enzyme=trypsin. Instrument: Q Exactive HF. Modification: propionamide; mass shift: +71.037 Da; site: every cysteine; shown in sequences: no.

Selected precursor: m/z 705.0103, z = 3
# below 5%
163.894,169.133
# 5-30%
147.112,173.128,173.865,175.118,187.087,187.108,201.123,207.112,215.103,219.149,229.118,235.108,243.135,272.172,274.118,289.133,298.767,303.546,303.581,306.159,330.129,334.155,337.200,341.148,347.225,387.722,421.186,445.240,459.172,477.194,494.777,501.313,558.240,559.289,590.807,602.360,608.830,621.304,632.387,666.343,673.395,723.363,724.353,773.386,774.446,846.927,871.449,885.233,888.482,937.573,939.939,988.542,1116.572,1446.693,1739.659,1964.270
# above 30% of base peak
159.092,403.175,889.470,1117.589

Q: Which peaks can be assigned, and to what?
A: 159.092: immonium W, 175.118: y1+, 187.108: VD-CO internal, 201.123: VE-CO internal, 207.112: a2+, 215.103: VD internal, 229.118: VE internal, 235.108: b2+, 272.172: y2+, 274.118: SW internal, 306.159: WF-CO internal, 330.129: VDD internal, 334.155: WF internal, 337.200: y6++, 387.722: y7++, 403.175: b3-H2O+, 421.186: b3+, 445.240: y8++, 459.172: DDVE internal, 477.194: FVDD internal, 494.777: y9++, 501.313: y4+, 559.289: y10++, 602.360: y5+, 608.830: y11++, 666.343: y12++, 673.395: y6+, 773.386: y14++, 774.446: y7+, 846.927: y15++, 871.449: y8-H2O+, 889.470: y8+, 988.542: y9+, 1117.589: y10+, 1446.693: y13+

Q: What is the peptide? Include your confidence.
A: FSWFVDDVEVN[Deamidated]TATTKPR
Confidence: firm

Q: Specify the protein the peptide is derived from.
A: Ig-like domain-containing protein (A0A3Q1M3L6), residues 181 to 198.